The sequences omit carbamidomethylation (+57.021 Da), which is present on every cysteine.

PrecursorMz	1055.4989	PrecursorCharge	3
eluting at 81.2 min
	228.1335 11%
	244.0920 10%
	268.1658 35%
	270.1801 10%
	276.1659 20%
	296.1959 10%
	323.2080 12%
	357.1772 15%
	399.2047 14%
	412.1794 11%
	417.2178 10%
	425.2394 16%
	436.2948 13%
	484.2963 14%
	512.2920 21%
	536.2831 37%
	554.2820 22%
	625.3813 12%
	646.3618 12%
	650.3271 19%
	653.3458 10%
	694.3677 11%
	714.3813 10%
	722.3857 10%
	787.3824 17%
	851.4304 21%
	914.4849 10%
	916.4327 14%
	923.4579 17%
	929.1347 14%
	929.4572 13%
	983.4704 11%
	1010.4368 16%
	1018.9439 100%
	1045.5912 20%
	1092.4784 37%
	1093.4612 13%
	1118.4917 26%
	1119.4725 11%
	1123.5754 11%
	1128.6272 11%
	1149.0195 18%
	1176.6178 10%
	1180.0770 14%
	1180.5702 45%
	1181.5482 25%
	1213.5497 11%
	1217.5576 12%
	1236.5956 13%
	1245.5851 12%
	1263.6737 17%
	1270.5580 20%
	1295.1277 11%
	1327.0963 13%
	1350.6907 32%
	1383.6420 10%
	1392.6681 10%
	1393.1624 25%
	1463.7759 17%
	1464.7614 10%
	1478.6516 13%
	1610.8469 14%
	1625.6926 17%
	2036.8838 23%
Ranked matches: {"GPLMLLNELFPNAEFTCVSDEHNPYTR": "99%"}
Modified residues: only the fixed ones
Formula: C140H210N36O44S2
Intensity explained: 54%
Bond coverage: 17 of 26
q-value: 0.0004
From protein: Double-stranded RNA-specific editase Adar (PSYICH_LOCUS6688, A0A9P0CXB9)
Protein positions: 160-186
Protein's organism: Psylliodes chrysocephalus
Order not shown by the fragments: G1-L3, P11-E14, T16-C17, S19-D20, P24-Y25, T26-R27
Fragment ions: 228.1335 -> int. LN, 244.0920 -> int. NE, 268.1658 -> b3, 276.1659 -> y2, 357.1772 -> int. LNE, 399.2047 -> b4, 484.2963 -> a5, 512.2920 -> b5, 536.2831 -> y4, 625.3813 -> b6, 650.3271 -> y5, 722.3857 -> b7-NH3, 787.3824 -> y6, 851.4304 -> b8-NH3, 916.4327 -> y7, 1010.4368 -> y17-NH3++, 1018.9439 -> y17++, 1092.4784 -> y18++, 1118.4917 -> y9, 1128.6272 -> b10, 1149.0195 -> y19++, 1213.5497 -> y20++, 1217.5576 -> y10, 1270.5580 -> y21++, 1327.0963 -> y22++, 1383.6420 -> y23++, 1478.6516 -> y12, 1625.6926 -> y13, 2036.8838 -> y17

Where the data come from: organism=Psylliodes chrysocephalus. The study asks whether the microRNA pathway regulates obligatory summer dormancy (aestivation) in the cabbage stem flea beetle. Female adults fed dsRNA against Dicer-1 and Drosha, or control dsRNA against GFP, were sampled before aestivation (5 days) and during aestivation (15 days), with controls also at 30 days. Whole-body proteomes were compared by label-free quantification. Experimental condition: material: whole body, adult females (pool of 4). Protein digestion was performed with trypsin. Fragmentation was carried out by HCD, with Q Exactive as the instrument.